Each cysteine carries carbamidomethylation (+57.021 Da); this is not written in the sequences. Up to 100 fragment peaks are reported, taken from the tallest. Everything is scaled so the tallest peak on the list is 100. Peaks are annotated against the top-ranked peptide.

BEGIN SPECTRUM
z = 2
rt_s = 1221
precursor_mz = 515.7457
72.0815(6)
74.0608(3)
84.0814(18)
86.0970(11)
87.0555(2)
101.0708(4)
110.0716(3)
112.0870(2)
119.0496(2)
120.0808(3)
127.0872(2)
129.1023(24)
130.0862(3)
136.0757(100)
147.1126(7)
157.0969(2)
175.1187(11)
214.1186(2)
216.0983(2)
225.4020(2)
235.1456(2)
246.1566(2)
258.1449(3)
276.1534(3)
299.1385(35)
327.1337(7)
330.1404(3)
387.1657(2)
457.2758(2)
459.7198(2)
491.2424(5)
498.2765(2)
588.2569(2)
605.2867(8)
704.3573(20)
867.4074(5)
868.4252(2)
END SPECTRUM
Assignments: 147.1126 = y1+ +K | 276.1534 = y2+ +E | 491.2424 = y4+ +SQ | 605.2867 = y5+ +N | 704.3573 = y6+ +V | 867.4074 = y7+ +Y | 327.1337 = b2+ +YY | 129.1023 = y1-H2O+ | 130.0862 = y1-NH3+ | 258.1449 = y2-H2O+ | 588.2569 = y5-NH3+ | 299.1385 = a2+ | 214.1186 = VN internal | 216.0983 = SQ internal | 330.1404 = NSQ internal | 72.0815 = imm V | 84.0814 = imm K-NH3 | 87.0555 = imm N | 101.0708 = imm Q | 136.0757 = imm Y
Candidates: {"YYVNSQEK": "99%"}
Modifications: none | Monoisotopic mass: 1029.4767 Da | Precursor mass error: +0.1 ppm | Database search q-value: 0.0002

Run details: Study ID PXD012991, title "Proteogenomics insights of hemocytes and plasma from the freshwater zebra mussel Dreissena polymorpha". Species sampled: Dreissena polymorpha. Protease used: trypsin. Mass spectrometer: Q Exactive.